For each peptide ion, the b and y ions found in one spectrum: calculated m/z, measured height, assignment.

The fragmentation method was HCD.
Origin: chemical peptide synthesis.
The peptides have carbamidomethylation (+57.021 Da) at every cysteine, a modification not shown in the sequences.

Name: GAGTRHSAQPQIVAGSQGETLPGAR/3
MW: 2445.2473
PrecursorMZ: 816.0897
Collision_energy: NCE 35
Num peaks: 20
129.07 58 b(2)+
175.12 175 y(1)+
400.23 269 y(4)+
433.71 183 b(9)++
482.24 163 b(10)++
546.27 999 b(11)++
602.81 402 b(12)++
614.36 147 y(6)+
652.35 151 b(13)++
743.40 91 y(7)+
800.43 231 y(8)+
866.42 403 b(9)+
928.48 79 y(9)+
1015.52 117 y(10)+
1072.54 382 y(11)+
1072.55 382 b(22)++
1091.53 77 b(11)+
1143.58 399 y(12)+
1204.62 69 b(12)+
1242.64 199 y(13)+

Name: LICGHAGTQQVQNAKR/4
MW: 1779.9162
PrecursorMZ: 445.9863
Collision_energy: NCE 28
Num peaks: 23
175.12 32 y(1)+
227.18 68 b(2)+
303.21 18 y(2)+
308.68 28 y(5)++
358.21 31 y(6)++
374.25 38 y(3)+
387.21 16 b(3)+
422.24 33 y(7)++
446.57 175 y(12)+++
465.58 66 y(13)+++
469.73 20 b(9)++
488.29 126 y(4)+
518.92 999 y(14)+++
556.62 377 y(15)+++
565.31 68 y(10)++
581.29 25 b(5)+
600.83 94 y(11)++
616.35 254 y(5)+
669.36 27 y(12)++
697.87 81 y(13)++
715.42 96 y(6)+
777.88 42 y(14)++
843.48 54 y(7)+

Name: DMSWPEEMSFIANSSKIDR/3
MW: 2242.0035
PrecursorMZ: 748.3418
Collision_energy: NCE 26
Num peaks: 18
175.12 25 y(1)+
247.07 56 b(2)+
334.11 82 b(3)+
520.19 8 b(4)+
618.36 9 y(5)+
619.33 7 y(11)++
684.85 27 y(12)++
705.39 8 y(6)+
749.37 42 y(13)++
813.89 28 y(14)++
819.43 19 y(7)+
862.42 999 y(15)++
890.47 49 y(8)+
955.46 79 y(16)++
998.98 137 y(17)++
1003.55 19 y(9)+
1150.62 8 y(10)+
1237.65 9 y(11)+

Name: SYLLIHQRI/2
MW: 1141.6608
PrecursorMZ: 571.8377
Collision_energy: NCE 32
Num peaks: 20
132.10 9 y(1)+
251.10 822 b(2)+
277.16 179 y(4)++
288.20 60 y(2)+
333.71 142 y(5)++
364.19 681 b(3)+
390.25 194 y(6)++
416.26 218 y(3)+
446.79 196 y(7)++
477.27 130 b(4)+
506.29 35 b(8)++
528.32 46 y(8)++
553.32 999 y(4)+
590.35 15 b(5)+
666.40 918 y(5)+
727.41 19 b(6)+
779.49 821 y(6)+
855.47 10 b(7)+
892.57 499 y(7)+
1055.64 8 y(8)+

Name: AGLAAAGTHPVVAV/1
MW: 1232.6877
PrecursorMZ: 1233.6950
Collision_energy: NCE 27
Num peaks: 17
288.19 17 y(3)+
313.19 14 b(4)+
384.22 34 b(5)+
455.26 31 b(6)+
484.31 139 y(5)+
512.28 21 b(7)+
613.33 107 b(8)+
621.37 244 y(6)+
750.39 999 b(9)+
779.44 154 y(8)+
847.44 52 b(10)+
850.48 101 y(9)+
921.52 59 y(10)+
946.51 343 b(11)+
992.55 27 y(11)+
1045.58 603 b(12)+
1116.62 386 b(13)+

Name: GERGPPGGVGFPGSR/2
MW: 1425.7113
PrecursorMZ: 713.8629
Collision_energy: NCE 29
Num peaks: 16
175.12 319 y(1)+
187.07 55 b(2)+
343.17 458 b(3)+
400.19 258 b(4)+
416.23 488 y(4)+
514.27 410 y(11)++
620.32 229 y(6)+
620.83 999 y(13)++
776.40 69 y(8)+
807.41 60 b(9)+
864.43 73 b(10)+
930.48 249 y(10)+
1011.50 537 b(11)+
1027.53 329 y(11)+
1084.55 596 y(12)+
1252.61 106 b(14)+

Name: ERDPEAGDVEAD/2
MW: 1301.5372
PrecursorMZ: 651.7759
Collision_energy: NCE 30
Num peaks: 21
134.04 289 y(1)+
205.08 460 y(2)+
286.15 25 b(2)+
334.12 70 y(3)+
349.66 29 b(6)++
378.17 25 b(7)++
401.18 101 b(3)+
433.19 19 y(4)+
435.68 240 b(8)++
485.22 200 b(9)++
498.23 15 b(4)+
549.74 128 b(10)++
585.26 39 b(11)++
627.27 168 b(5)+
676.28 10 y(7)+
698.31 184 b(6)+
755.33 57 b(7)+
870.36 999 b(8)+
969.43 446 b(9)+
1098.47 507 b(10)+
1169.51 15 b(11)+

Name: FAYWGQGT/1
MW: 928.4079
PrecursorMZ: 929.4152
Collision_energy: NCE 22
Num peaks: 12
120.07 3 y(1)+
219.11 38 b(2)+
305.15 150 y(3)+
362.17 151 y(4)+
382.18 651 b(3)+
548.25 999 y(5)+
568.26 646 b(4)+
625.28 449 b(5)+
711.31 599 y(6)+
753.34 880 b(6)+
782.35 121 y(7)+
810.36 362 b(7)+

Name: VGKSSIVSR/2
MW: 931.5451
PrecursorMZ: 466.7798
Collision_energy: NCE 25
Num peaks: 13
157.10 58 b(2)+
175.12 249 y(1)+
262.15 71 y(2)+
285.19 117 b(3)+
361.22 75 y(3)+
372.22 165 b(4)+
388.73 679 y(7)++
417.25 805 y(8)++
474.30 55 y(4)+
561.34 280 y(5)+
572.34 52 b(6)+
648.37 999 y(6)+
776.46 134 y(7)+

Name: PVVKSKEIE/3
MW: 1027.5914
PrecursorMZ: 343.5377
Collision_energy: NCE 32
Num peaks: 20
148.06 980 y(1)+
197.13 999 b(2)+
212.65 21 b(4)++
256.17 15 b(5)++
261.14 46 y(2)+
296.20 195 b(3)+
320.21 88 b(6)++
367.21 67 y(6)++
384.73 220 b(7)++
416.74 34 y(7)++
424.29 56 b(4)+
441.28 53 b(8)++
466.28 36 y(8)++
511.32 44 b(5)+
518.28 49 y(4)+
605.31 144 y(5)+
639.42 75 b(6)+
733.41 214 y(6)+
768.46 91 b(7)+
832.48 30 y(7)+